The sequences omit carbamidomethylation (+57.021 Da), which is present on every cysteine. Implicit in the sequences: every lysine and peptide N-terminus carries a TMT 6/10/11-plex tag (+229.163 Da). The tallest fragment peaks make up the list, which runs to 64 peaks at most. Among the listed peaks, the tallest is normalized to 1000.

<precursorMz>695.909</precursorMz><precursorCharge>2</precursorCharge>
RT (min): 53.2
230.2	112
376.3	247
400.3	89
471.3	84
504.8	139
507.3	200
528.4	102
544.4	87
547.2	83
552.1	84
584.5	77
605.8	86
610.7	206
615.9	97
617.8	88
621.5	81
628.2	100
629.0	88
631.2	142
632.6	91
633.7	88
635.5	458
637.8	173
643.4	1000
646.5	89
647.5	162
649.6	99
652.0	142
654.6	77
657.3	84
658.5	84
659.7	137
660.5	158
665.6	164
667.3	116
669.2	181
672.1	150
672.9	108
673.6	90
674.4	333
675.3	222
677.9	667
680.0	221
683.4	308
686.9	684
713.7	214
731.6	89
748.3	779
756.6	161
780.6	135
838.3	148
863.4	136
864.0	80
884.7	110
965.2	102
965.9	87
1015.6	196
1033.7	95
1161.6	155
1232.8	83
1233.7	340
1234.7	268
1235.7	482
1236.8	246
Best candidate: GLQDLGAMK (0.99)
Monoisotopic mass: 1389.8056 Da
Cleavages seen: 6 of 8
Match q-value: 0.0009
Organism: Mus musculus
Observed mass: 1389.803 Da
Residues the ladder does not order: G1-L2, G6-A7
Ions assigned:
230.2	112 = none
376.3	247 = y1
400.3	89 = b2
471.3	84 = none
504.8	139 = none
507.3	200 = y2
528.4	102 = b3
544.4	87 = none
547.2	83 = none
552.1	84 = none
584.5	77 = none
605.8	86 = none
610.7	206 = none
615.9	97 = none
617.8	88 = none
621.5	81 = none
628.2	100 = none
629.0	88 = none
631.2	142 = none
632.6	91 = none
633.7	88 = none
635.5	458 = y4
637.8	173 = none
643.4	1000 = b4
646.5	89 = none
647.5	162 = none
649.6	99 = none
652.0	142 = none
654.6	77 = none
657.3	84 = none
658.5	84 = none
659.7	137 = none
660.5	158 = none
665.6	164 = none
667.3	116 = none
669.2	181 = none
672.1	150 = none
672.9	108 = none
673.6	90 = none
674.4	333 = none
675.3	222 = none
677.9	667 = none
680.0	221 = none
683.4	308 = none
686.9	684 = precursor-H2O++
713.7	214 = none
731.6	89 = none
748.3	779 = y5
756.6	161 = b5
780.6	135 = none
838.3	148 = none
863.4	136 = y6
864.0	80 = none
884.7	110 = b7
965.2	102 = none
965.9	87 = none
1015.6	196 = b8
1033.7	95 = none
1161.6	155 = none
1232.8	83 = none
1233.7	340 = none
1234.7	268 = none
1235.7	482 = none
1236.8	246 = none

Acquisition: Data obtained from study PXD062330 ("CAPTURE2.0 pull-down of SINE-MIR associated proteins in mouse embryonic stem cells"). Species: Mus musculus. Sample conditions: strain: embryonic stem cells; material: cells; extract: CAPTURE2.0 biotin pull-down (biotinylated dCas9 with MIR-targeting sgRNAs). Proteolysis was carried out with trypsin. Peptides were fragmented with CID and the spectra were recorded on Orbitrap Eclipse. Fragment tolerance: 0.5 m/z.